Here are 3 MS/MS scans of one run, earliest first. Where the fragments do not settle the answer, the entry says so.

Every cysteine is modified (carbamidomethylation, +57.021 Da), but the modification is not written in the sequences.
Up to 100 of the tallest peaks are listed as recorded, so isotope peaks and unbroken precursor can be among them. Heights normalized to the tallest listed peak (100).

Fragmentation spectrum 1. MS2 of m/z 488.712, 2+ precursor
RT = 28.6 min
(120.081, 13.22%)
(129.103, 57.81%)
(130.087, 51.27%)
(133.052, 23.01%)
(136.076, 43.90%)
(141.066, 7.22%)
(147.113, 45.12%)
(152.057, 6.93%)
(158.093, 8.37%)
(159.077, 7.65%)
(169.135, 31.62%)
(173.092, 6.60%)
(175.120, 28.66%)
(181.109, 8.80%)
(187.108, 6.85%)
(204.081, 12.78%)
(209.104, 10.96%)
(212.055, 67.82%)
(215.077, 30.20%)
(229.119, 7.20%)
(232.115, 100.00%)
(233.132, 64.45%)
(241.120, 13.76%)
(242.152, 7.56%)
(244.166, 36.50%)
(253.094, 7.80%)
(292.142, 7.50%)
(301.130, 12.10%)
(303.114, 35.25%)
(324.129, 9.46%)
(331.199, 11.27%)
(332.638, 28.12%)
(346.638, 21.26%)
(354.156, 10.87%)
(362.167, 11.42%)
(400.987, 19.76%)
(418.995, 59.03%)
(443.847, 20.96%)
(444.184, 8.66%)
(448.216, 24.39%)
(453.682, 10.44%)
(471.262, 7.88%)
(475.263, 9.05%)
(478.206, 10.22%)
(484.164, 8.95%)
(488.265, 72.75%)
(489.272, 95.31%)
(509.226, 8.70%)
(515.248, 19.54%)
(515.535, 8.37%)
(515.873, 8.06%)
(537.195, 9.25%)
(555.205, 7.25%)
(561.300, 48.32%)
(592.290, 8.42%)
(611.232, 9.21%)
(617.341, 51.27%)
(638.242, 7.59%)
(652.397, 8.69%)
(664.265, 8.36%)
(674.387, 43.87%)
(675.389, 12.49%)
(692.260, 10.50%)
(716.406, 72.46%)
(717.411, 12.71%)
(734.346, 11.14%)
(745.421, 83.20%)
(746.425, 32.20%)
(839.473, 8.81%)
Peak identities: no assignments
Best hit: none found
Measured neutral mass: 975.409 Da
Some peaks fit a peptide that may have been co-isolated: ACALITDGR, charge 2, m/z 488.75; its peaks: 175.120 y1, 303.114 b3, 448.216 y4, 561.300 y5, 674.387 y6, 745.421 y7

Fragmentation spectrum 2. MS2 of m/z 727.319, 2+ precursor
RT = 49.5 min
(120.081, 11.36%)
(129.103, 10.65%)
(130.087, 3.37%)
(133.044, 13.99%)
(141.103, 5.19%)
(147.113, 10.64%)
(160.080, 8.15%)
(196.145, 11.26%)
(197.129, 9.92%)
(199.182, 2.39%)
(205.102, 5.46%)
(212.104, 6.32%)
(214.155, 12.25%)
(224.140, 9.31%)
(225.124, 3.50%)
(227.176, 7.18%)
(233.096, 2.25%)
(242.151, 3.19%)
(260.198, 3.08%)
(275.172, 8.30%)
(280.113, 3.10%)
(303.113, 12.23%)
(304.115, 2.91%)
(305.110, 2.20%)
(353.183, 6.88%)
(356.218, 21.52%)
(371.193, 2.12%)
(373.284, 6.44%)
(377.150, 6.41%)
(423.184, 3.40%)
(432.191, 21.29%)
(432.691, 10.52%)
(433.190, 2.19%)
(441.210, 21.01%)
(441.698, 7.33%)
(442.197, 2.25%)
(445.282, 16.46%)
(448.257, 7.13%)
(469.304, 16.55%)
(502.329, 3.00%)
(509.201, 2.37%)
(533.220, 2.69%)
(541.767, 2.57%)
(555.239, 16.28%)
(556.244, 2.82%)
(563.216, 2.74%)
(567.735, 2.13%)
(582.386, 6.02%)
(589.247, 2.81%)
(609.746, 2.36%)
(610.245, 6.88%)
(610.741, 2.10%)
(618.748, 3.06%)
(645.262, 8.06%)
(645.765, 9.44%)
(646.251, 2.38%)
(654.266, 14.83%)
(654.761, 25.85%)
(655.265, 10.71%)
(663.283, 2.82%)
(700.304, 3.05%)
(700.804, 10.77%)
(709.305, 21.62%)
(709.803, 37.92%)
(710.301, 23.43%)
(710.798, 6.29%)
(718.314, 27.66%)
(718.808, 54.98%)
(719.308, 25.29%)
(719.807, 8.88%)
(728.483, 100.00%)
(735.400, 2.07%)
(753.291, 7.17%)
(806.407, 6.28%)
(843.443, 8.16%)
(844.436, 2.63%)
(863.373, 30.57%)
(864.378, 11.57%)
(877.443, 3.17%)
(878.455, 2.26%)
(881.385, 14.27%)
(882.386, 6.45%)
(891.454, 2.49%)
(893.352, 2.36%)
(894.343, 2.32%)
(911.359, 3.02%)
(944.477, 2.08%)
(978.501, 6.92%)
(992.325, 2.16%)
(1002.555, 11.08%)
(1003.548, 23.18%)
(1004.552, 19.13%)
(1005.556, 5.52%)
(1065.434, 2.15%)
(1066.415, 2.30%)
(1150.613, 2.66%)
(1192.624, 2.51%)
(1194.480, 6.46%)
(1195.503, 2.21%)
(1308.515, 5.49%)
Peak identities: no assignments
Best hit: unidentified
Measured neutral mass: 1452.623 Da

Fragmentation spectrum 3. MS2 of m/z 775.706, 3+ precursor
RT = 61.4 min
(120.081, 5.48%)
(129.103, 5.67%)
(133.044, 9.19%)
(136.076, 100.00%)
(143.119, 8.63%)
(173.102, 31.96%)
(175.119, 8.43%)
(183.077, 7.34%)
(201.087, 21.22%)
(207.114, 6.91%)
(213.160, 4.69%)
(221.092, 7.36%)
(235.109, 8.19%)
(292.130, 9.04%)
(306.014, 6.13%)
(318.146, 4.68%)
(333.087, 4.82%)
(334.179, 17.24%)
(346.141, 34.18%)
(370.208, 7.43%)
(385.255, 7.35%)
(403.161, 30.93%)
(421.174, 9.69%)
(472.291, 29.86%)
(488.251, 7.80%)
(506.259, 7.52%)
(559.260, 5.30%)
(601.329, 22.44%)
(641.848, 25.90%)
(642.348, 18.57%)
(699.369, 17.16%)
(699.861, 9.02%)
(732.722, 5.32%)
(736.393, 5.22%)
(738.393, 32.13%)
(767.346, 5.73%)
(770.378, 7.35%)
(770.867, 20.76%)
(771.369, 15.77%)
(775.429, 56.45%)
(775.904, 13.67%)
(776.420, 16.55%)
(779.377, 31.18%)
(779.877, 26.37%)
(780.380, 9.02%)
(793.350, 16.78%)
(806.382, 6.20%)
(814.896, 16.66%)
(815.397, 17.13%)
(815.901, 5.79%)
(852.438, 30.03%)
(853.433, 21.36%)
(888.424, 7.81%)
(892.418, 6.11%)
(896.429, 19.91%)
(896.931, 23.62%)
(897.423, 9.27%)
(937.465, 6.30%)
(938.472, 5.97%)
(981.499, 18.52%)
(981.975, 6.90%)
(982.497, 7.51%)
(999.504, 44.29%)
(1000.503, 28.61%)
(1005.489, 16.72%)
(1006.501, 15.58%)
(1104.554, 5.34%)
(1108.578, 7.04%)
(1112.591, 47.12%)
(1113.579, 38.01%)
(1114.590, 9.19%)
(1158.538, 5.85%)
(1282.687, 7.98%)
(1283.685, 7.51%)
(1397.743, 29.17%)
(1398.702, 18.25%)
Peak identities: no assignments
Best hit: unknown
Measured neutral mass: 2324.096 Da

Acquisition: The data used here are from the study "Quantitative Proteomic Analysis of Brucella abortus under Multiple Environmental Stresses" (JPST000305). In terms of species, the sample is from Brucella abortus. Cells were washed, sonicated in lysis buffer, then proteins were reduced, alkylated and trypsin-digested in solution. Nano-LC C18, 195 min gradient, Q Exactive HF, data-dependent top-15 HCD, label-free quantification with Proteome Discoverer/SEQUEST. The digest was prepared with trypsin.